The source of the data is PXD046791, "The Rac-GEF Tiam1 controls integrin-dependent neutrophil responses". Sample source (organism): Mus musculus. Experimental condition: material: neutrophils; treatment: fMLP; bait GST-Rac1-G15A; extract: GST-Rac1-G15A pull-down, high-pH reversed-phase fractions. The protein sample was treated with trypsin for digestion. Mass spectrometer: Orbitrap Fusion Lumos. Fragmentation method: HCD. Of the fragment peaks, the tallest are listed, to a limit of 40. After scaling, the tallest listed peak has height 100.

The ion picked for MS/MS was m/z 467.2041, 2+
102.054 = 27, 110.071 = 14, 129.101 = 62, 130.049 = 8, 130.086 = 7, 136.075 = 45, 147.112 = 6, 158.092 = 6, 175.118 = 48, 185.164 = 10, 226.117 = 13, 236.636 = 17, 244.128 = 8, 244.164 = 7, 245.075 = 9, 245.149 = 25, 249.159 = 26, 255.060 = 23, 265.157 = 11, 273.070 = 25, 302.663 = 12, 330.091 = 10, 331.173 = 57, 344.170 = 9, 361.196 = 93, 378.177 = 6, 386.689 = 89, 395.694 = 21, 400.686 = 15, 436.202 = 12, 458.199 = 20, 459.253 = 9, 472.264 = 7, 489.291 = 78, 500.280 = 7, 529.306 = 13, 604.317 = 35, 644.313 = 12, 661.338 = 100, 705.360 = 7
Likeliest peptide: [Formyl]-DEGDKWR
P(correct): 0.90
Other contenders: none close
Modified residues: formylation on the N-terminus | Monoisotopic mass: 932.3988 Da | Precursor error: -5.5 ppm | Matched intensity: 68% | Backbone bonds with an ion: 6 of 6 | Source protein: Glutathione S-transferase class-mu 26 kDa isozyme (P08515) | Protein positions: 36-42 | Precursor neutral mass: 932.394 Da | Order not shown by the fragments: none
Peaks accounted for:
ion	m/z
y5	661.338
y2	361.196
y6-H2O(2+)	386.689
y3	489.291
y5(2+)	331.173
y1	175.118
y4	604.317
E immonium	102.054
b2	273.070
b2-H2O	255.060
y6(2+)	395.694
prec-H2O(2+)	458.199
y5-NH3	644.313
y4(2+)	302.663
b3	330.091
y2-NH3	344.170
a2	245.075
internal DK	244.128
y3-NH3	472.264
y1-NH3	158.092